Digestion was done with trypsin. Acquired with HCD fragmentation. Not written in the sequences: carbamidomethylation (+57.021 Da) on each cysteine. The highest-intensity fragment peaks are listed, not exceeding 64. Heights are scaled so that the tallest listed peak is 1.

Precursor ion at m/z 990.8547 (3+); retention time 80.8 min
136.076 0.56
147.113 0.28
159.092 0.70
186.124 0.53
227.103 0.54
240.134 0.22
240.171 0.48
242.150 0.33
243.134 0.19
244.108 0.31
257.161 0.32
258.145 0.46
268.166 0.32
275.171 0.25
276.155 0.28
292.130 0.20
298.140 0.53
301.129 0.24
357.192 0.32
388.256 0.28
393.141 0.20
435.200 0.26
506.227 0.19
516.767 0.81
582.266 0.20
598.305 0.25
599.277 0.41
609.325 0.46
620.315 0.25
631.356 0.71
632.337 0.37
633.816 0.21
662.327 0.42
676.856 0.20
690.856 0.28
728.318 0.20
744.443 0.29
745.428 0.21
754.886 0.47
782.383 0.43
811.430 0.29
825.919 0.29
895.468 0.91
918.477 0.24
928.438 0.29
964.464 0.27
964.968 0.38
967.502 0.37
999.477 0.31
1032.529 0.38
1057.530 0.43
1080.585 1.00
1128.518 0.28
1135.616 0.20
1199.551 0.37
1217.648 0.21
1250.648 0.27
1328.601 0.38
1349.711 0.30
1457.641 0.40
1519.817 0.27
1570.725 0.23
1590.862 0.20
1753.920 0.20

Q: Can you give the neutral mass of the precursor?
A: A neutral mass of 2969.542 Da follows from (m/z − 1.00728) × 3.

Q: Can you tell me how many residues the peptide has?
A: It has 26 residues.

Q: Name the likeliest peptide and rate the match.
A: GKPEAHFSLIHYAGIVDYN[Deamidated]IIGWLQK
Certainty: 0.99
Also possible: none close

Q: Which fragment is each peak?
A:
136.076  imm(Y)
147.113  y(1)
159.092  imm(W)
186.124  b(2)
227.103  internal PE
242.150  internal LQ
244.108  internal GW
257.161  y(2)-H2O
258.145  y(2)-NH3
275.171  y(2)
292.130  internal YAG
298.140  internal PEA
301.129  internal HY
357.192  internal IGW
388.256  y(3)
435.200  internal PEAH
582.266  internal PEAHF
609.325  b(11)++
620.315  b(6)
631.356  y(5)
690.856  b(12)++
744.443  y(6)
754.886  b(14)++
811.430  b(15)++
918.477  b(17)++
967.502  b(9)
1057.530  b(19)++
1080.585  b(10)
1135.616  y(9)
1217.648  b(11)
1250.648  y(10)
1349.711  y(11)
1519.817  y(13)
1590.862  y(14)
1753.920  y(15)

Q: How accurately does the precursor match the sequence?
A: With a calculated m/z of 990.8553, the error comes to -0.6 ppm.

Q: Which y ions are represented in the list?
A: y1, y2, y3, y5, y6, y9, y10, y11, y13, y14 and y15.

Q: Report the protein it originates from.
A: Myosin-7 (MYH7, P12883), residues 571 to 596.